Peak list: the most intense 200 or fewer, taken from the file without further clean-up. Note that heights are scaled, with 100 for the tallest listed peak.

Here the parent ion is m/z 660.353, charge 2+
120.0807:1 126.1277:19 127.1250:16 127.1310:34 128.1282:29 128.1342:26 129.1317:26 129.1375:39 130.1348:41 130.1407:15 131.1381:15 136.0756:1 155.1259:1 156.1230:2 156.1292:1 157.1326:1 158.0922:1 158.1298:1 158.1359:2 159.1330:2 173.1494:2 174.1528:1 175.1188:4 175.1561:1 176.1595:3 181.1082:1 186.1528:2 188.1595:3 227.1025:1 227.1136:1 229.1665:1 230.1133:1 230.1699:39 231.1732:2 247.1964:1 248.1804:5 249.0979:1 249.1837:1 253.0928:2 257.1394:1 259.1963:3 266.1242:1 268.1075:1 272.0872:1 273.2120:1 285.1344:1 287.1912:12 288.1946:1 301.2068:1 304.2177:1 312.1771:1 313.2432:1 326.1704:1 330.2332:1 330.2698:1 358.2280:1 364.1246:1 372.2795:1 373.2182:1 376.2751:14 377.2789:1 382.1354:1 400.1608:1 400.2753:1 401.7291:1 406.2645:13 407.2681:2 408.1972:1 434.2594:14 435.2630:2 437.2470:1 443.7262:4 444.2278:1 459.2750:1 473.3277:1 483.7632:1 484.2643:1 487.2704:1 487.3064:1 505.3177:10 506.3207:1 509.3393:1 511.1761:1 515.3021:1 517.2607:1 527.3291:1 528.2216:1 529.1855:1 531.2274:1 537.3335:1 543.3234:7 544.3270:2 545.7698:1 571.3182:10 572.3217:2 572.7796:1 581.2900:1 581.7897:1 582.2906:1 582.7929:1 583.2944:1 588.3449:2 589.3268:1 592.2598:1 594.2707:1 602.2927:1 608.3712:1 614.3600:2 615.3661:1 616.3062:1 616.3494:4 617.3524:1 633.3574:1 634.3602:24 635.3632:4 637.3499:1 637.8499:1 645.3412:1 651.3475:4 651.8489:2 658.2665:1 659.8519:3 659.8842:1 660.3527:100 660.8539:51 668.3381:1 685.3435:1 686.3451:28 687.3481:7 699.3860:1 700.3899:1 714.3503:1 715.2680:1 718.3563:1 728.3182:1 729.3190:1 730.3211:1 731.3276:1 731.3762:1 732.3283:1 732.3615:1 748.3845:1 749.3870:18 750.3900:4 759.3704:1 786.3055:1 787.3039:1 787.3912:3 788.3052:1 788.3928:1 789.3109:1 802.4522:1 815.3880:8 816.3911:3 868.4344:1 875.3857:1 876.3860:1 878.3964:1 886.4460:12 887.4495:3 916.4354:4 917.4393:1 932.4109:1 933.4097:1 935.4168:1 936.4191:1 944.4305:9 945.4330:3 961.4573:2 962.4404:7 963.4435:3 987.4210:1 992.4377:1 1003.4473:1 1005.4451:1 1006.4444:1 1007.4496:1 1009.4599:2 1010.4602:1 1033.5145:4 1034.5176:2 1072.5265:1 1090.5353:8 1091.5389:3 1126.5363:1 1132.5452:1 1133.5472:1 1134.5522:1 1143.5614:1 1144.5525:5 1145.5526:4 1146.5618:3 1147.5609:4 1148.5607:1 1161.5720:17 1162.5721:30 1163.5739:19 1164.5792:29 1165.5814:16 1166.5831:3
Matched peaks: 376.2751 is y1, 505.3177 is y2, 634.3602 is y3, 749.3870 is y4, 886.4460 is y5, 443.7262 is y5 2+, 1033.5145 is y6, 517.2607 is y6 2+, 287.1912 is b1, 434.2594 is b2, 571.3182 is b3, 686.3451 is b4, 815.3880 is b5, 408.1972 is b5 2+, 944.4305 is b6, 487.3064 is y2-H2O, 616.3494 is y3-H2O, 731.3762 is y4-H2O, 732.3615 is y4-NH3, 868.4344 is y5-H2O, 668.3381 is b4-H2O, 259.1963 is a1, 406.2645 is a2, 543.3234 is a3, 787.3912 is a5, 916.4354 is a6, 651.3475 is parent-H2O 2+, 660.3527 is parent 2+, 253.0928 is int(HD), 257.1394 is int(FH-CO), 285.1344 is int(FH), 364.1246 is int(HDE-H2O), 382.1354 is int(HDE), 400.1608 is int(FHD), 511.1761 is int(HDEE), 120.0807 is immonium F, 230.1699 is intact tag, 126.1277 is reporter, 127.1250 is reporter, 127.1310 is reporter, 128.1282 is reporter, 128.1342 is reporter, 129.1317 is reporter, 129.1375 is reporter, 130.1348 is reporter, 130.1407 is reporter, 131.1381 is reporter, 231.1732 is intact tag M+1, 288.1946 is b1 M+1, 377.2789 is y1 M+1, 407.2681 is a2 M+1, 435.2630 is b2 M+1, 444.2278 is y5 2+ M+1, 506.3207 is y2 M+1, 544.3270 is a3 M+1, 572.3217 is b3 M+1, 617.3524 is y3-H2O M+1, 635.3632 is y3 M+1, 651.8489 is parent-H2O 2+ M+1, 660.8539 is parent 2+ M+1, 687.3481 is b4 M+1, 750.3900 is y4 M+1, 788.3928 is a5 M+1, 816.3911 is b5 M+1, 887.4495 is y5 M+1, 917.4393 is a6 M+1, 945.4330 is b6 M+1, 1034.5176 is y6 M+1
Peptide candidates:
1. [TMT6plex]-GFHDEEK[TMT6plex] (secure)
Chemical formula: C53[13C]8H92N12[15N]2O18 | Calculated monoisotopic mass: 1318.6923 Da | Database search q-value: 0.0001 | Observed mass: 1318.691 Da | Order not shown by the fragments: none

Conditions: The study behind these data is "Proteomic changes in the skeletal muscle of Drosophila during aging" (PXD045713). Sample: Drosophila melanogaster. Conditions of this sample: run type: fraction series; strain: w1118; material: thorax (skeletal muscle), male; mixed conditions: age 1 week and 8 weeks; fraction: 6. The proteins were cleaved with trypsin. The spectra come from Orbitrap Fusion, and fragmentation was by HCD.